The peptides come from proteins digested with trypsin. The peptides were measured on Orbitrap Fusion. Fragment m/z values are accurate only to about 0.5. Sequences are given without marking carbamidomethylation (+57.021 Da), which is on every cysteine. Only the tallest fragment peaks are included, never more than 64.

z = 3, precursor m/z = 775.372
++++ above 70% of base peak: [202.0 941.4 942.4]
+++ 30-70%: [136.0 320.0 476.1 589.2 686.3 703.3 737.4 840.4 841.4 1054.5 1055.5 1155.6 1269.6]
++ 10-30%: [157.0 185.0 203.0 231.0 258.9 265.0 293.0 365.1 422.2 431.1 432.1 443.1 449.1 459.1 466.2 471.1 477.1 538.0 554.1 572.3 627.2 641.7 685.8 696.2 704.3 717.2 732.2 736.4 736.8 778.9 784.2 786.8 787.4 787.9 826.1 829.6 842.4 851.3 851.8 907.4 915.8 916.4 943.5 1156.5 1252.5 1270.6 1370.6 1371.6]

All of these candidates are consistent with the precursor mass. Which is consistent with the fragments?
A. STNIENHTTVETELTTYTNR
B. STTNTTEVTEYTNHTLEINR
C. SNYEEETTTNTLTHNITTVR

C, peptide SNYEEETTTNTLTHNITTVR.

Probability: 99%
Identified fragments:
immonium Y: 136.0
y1-H2O+: 157.0
b2-NH3+: 185.0
b2+: 202.0
b3+: 365.1
y4-NH3+: 459.1
y4+: 476.1
y5-NH3+: 572.3
y5+: 589.2
y12++: 685.8
y6+: 703.3
y6+ isotope: 704.3
y13++: 736.8
y14++: 786.8
y7+: 840.4
y15++: 851.8
y16++ or b16-H2O++: 915.8
y8+: 941.4
y9+: 1054.5
b9+: 1055.5
y10+: 1155.6
y10+ isotope: 1156.5
y11+: 1269.6
y11+ isotope: 1270.6
y12+: 1370.6